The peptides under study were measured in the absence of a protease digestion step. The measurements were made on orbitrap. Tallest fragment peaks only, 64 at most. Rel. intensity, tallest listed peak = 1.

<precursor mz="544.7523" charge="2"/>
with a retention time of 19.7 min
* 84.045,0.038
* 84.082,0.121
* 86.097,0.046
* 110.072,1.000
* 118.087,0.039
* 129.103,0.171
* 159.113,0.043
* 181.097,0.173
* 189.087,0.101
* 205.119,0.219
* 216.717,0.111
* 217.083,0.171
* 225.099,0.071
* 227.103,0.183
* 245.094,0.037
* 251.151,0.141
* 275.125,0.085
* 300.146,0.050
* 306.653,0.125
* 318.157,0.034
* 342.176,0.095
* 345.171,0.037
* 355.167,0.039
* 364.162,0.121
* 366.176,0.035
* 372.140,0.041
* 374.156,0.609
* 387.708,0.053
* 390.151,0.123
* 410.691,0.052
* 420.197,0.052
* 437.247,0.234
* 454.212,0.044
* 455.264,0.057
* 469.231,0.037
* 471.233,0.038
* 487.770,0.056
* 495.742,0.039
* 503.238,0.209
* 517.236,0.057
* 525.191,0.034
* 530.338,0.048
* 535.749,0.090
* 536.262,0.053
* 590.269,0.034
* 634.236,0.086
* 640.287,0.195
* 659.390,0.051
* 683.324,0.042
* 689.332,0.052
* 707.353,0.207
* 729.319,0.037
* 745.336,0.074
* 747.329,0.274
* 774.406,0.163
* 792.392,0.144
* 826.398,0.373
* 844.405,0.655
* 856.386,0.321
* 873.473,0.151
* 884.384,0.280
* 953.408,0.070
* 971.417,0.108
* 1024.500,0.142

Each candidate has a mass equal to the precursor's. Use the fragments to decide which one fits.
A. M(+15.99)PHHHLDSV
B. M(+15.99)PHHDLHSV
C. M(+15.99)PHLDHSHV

Best fit: B
Matched b and y ions per candidate: 8 for A, 12 for B and 8 for C.

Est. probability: 99%
Explained peaks: immonium H = 110.072, y7 = 844.405, y7-H2O = 826.398, a7 = 856.386, b7 = 884.384, b6 = 747.329, y4-H2O = 437.247, y2 = 205.119, internal-HHDL = 503.238, y6 = 707.353, b2-CH4SO = 181.097, internal-LH = 251.151, internal-HHD = 390.151, b8 = 971.417, y3 = 342.176, prec-H2O++ = 535.749, b5 = 634.236, internal-HH = 275.125, internal-HS = 225.099, b8-H2O = 953.408, y4 = 455.264, y6-H2O = 689.332, immonium L/I = 86.097, b6-CH4SO = 683.324, y1 = 118.087, y8++ = 471.233, b6-H2O = 729.319, y6-H2O++ = 345.171, b2 = 245.094, internal-HDL = 366.176, b3-CH4SO = 318.157